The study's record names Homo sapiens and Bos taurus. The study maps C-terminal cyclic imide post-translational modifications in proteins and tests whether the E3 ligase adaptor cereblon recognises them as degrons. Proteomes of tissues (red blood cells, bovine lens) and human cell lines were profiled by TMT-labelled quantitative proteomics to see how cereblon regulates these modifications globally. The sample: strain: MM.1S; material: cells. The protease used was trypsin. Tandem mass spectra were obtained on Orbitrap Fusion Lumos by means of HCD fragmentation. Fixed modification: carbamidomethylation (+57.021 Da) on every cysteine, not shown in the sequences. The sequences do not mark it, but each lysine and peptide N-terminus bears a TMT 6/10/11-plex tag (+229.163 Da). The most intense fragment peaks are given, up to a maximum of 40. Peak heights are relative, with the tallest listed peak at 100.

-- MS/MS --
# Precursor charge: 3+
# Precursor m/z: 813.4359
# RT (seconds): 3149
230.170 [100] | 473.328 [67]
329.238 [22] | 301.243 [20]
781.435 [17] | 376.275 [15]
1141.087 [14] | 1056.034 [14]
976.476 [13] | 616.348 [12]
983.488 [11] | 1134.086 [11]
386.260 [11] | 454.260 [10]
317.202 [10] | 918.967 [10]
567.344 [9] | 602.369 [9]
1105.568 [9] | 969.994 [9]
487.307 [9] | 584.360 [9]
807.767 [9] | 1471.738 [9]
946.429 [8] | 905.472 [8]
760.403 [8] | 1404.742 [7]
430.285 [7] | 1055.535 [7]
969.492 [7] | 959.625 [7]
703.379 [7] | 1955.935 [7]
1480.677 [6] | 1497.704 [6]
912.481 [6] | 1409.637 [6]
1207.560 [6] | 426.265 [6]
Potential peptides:
1) VGTESGSESGSSNAKEPK | very high
Modifications: only the fixed ones
Chemical formula: C93[13C]12H175N24[15N]3O38
Theoretical neutral mass: 2437.2905 Da
Error: -1.9 ppm
Share of listed intensity explained: 68%
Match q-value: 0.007
Protein: Small ribosomal subunit protein bS1m (MRPS28, Q9Y2Q9)
Protein positions: 29-46
Taxon: Homo sapiens
Peptide ends: one end was not made by the enzyme
Marked peaks: {"230.170": "tag ion", "301.243": "a1", "329.238": "b1", "376.275": "y1", "386.260": "b2", "473.328": "y2", "487.307": "b3", "584.360": "y3-H2O", "602.369": "y3", "616.348": "b4", "703.379": "b5", "760.403": "b6", "807.767": "p-NH3+++", "918.967": "b15++", "959.625": "y4", "976.476": "b8", "983.488": "b16++", "1055.535": "y17++", "1056.034": "y17++ iso1", "1207.560": "b11"}